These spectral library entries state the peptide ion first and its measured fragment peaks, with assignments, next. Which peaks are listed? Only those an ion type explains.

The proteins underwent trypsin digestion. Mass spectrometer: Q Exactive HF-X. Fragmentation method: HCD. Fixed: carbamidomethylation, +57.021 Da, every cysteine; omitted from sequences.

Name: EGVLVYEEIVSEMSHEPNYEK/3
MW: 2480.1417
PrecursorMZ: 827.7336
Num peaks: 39
129.10 82 y(1)-H2O
136.08 99 Imm-Y
147.11 138 y(1)
169.06 120 b(2)-H2O
185.17 215 int. VL-CO
187.07 471 b(2)
213.16 171 int. VL
258.15 187 a(3)
259.10 81 int. EE
268.13 154 b(3)-H2O
276.16 110 y(2)
286.14 775 b(3)
293.12 167 int. YE
372.18 96 int. EEI
381.22 441 b(4)-H2O
399.23 273 b(4)
422.16 301 int. YEE
439.23 75 y(3)
470.30 93 a(5)
480.29 147 b(5)-H2O
498.30 100 b(5)
521.23 142 int. VYEE
535.25 174 int. YEEI
650.32 442 y(5)
675.79 97 y(11)++
725.33 133 y(12)++
779.36 107 y(6)
781.87 127 y(13)++
846.39 143 y(14)++
910.91 222 y(15)++
916.42 109 y(7)
992.45 999 y(16)++
1003.45 144 y(8)
1041.98 414 y(17)++
1098.53 167 y(18)++
1134.50 127 y(9)
1263.55 72 y(10)
1350.58 365 y(11)
1449.65 192 y(12)
Probability correct: 0.99

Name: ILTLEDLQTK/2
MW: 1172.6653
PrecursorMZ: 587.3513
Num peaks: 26
101.07 57 Imm-Q
102.06 39 Imm-E
129.10 250 y(1)-H2O
130.09 78 y(1)-NH3
147.11 165 y(1)
187.15 277 int. LT-CO
197.13 69 int. LT-H2O
199.18 999 a(2)
215.14 189 int. LT
227.18 495 b(2)
243.14 40 int. LE
248.16 106 y(2)
310.22 111 b(3)-H2O
328.23 137 b(3)
358.21 55 y(3)-H2O
359.20 51 y(3)-NH3
376.22 120 y(3)
459.22 54 int. TLED
489.31 168 y(4)
521.80 102 y(9)-H2O++
578.34 88 precursor-H2O++
604.34 182 y(5)
733.38 400 y(6)
846.47 257 y(7)
947.52 934 y(8)
1060.61 146 y(9)
Probability correct: 0.99

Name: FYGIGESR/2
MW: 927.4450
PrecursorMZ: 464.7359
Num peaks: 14
102.06 138 Imm-E
120.08 794 Imm-F
136.08 623 Imm-Y
158.09 67 y(1)-NH3
175.12 758 y(1)
262.15 190 y(2)
283.15 608 a(2)
311.14 103 b(2)
368.16 118 b(3)
448.22 279 y(4)
561.31 76 y(5)
601.31 53 y(6)-NH3
618.33 999 y(6)
781.39 185 y(7)
Probability correct: 0.99